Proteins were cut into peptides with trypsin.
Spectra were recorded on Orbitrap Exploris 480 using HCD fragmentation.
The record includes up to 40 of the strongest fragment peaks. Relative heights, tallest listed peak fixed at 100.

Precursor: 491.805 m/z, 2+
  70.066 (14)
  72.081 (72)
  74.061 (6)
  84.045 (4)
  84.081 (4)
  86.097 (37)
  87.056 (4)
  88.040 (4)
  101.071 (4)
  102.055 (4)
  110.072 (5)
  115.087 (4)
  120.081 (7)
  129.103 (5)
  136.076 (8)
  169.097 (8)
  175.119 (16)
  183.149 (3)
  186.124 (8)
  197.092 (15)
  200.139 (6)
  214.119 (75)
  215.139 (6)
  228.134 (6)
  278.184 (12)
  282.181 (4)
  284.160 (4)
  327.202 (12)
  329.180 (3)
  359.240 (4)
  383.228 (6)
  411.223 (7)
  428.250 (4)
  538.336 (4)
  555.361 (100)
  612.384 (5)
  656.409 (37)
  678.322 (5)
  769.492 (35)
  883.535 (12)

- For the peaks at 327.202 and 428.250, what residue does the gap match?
  Observed 101.048, residue mass 101.048, matched to threonine (T).

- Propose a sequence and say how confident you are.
  VNLTPVAIR, 0.99

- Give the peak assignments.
  70.066 [imm. P], 72.081 [imm. V], 74.061 [imm. T], 86.097 [imm. L/I], 87.056 [imm. N], 175.119 [y1+], 186.124 [a2+], 197.092 [b2-NH3+], 200.139 [int NL-CO], 214.119 [b2+], 215.139 [int LT], 228.134 [int NL], 278.184 [y5++], 327.202 [b3+], 329.180 [int NLT], 359.240 [y3+], 411.223 [b4-NH3+], 428.250 [b4+], 538.336 [y5-NH3+], 555.361 [y5+], 656.409 [y6+], 769.492 [y7+], 883.535 [y8+]

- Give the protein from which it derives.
  NADPH-glutathione reductase (Pden_3669, A1B892), residues 309 to 317.

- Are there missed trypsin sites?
  Count: 0.